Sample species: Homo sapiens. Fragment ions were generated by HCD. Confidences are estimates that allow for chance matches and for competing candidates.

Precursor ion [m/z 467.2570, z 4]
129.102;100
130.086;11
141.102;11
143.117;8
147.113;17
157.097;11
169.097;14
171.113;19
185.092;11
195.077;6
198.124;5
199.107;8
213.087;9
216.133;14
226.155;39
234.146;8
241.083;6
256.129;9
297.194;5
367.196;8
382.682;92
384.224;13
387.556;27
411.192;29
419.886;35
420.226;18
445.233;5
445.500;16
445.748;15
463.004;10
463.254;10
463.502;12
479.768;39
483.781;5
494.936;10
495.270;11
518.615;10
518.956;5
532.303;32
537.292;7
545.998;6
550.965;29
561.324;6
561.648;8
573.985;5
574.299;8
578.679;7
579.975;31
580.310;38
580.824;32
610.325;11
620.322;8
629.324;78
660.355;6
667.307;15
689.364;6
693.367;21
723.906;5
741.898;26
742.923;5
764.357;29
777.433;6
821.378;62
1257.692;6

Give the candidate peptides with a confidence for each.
{"KSPAPKPSDLRPGDVSSK": "secure, 99%"}

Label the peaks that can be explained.
129.10 is y1-H2O+ | 629.32 is y12++ | 479.77 is y9++ | 580.31 is y17+++ M+1 | 419.89 is y12+++ | 580.82 is b11-NH3++ | 579.98 is y17+++ | 550.97 is y16+++ | 741.90 is y14++ | 693.37 is y13++ | 147.11 is y1+ | 216.13 is b2+ | 384.22 is b4+ | 463.50 is prec-NH3++++ M+2 | 495.27 is y14+++ M+1 | 157.10 is b3++ | 130.09 is y1-NH3+ | 494.94 is y14+++ | 463.25 is prec-NH3++++ M+1 | 463.00 is prec-NH3++++ | 518.62 is y15+++ | 256.13 is internal SPA | 367.20 is b4-NH3+ | 199.11 is b2-NH3+ | 620.32 is y12-H2O++ | 234.15 is y2+ | 1257.69 is b12-NH3+ | 297.19 is internal APK | 198.12 is b2-H2O+

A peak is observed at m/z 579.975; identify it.
What appears at m/z 579.975 is y17+++, namely the last 17 residues (SPAPKPSDLRPGDVSSK), charge 3+.

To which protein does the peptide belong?
Caldesmon (CALD1, Q05682), residues 758 to 775.